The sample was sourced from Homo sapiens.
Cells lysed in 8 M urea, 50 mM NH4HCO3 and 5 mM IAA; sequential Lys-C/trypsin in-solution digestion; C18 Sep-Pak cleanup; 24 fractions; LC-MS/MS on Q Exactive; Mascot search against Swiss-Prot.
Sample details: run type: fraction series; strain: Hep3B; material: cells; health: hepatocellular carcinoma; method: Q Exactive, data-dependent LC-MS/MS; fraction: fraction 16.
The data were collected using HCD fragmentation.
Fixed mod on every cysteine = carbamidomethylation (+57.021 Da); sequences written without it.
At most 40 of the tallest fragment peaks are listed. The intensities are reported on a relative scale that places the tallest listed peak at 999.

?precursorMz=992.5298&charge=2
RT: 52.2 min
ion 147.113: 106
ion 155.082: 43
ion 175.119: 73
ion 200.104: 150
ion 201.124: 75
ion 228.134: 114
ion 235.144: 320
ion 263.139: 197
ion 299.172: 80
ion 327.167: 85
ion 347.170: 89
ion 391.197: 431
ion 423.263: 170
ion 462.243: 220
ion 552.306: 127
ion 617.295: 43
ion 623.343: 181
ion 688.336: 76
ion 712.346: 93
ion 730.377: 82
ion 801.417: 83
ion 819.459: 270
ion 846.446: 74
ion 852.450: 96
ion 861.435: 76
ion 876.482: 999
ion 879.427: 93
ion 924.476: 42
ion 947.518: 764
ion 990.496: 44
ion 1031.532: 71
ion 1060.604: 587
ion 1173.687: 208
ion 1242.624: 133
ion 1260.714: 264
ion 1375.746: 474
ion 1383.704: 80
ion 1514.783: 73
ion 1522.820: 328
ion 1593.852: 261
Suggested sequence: YVQAFDSLLAGPVAEYLK [0.99]
Mods: none; Monoisotopic mass: 1983.0353 Da; Explained intensity: 81%; Cleavages seen: 14 of 17
Explained peaks: y1 at 147.113; y3 at 423.263; y4 at 552.306; y5 at 623.343; y7 at 819.459; y8 at 876.482; y9 at 947.518; y10 at 1060.604; y11 at 1173.687; y12 at 1260.714; y13 at 1375.746; y14 at 1522.820; y15 at 1593.852; b2 at 263.139; b3 at 391.197; y16-H2O(2+) at 852.450; a2 at 235.144; internal GP at 155.082; internal QA at 200.104; internal SL at 201.124; internal VQ at 228.134; internal VQA at 299.172; internal QAF at 347.170